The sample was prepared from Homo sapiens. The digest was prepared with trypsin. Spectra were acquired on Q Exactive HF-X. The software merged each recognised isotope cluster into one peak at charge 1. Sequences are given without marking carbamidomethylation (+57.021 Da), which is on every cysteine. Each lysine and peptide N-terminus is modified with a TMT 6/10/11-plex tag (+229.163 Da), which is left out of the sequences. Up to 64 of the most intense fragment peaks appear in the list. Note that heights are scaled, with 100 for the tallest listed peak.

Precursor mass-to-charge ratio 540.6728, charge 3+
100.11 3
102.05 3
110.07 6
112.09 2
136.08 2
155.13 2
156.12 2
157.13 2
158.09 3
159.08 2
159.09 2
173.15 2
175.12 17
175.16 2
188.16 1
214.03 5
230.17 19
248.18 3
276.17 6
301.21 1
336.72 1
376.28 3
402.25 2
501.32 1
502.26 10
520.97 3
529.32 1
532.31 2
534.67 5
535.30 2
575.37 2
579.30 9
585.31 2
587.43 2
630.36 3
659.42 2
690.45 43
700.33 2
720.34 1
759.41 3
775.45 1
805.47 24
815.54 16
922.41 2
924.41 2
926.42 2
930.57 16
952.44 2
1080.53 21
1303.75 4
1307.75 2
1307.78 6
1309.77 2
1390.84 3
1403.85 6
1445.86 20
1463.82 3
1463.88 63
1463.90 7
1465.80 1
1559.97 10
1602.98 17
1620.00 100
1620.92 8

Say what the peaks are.
* 175.12 = y1
* 690.45 = y4
* 805.47 = y5
* 587.43 = b1
* 815.54 = b3
* 930.57 = b4
* 158.09 = y1-NH3
* 336.72 = y4-H2O^2
* 534.67 = precursor-H2O^3
* 1620.00 = precursor
* 112.09 = R-NH3 immonium
* 230.17 = intact tag

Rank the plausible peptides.
  KLDDASKR, 0.95

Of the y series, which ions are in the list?
y1, y4 and y5.

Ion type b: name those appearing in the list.
b1, b3 and b4.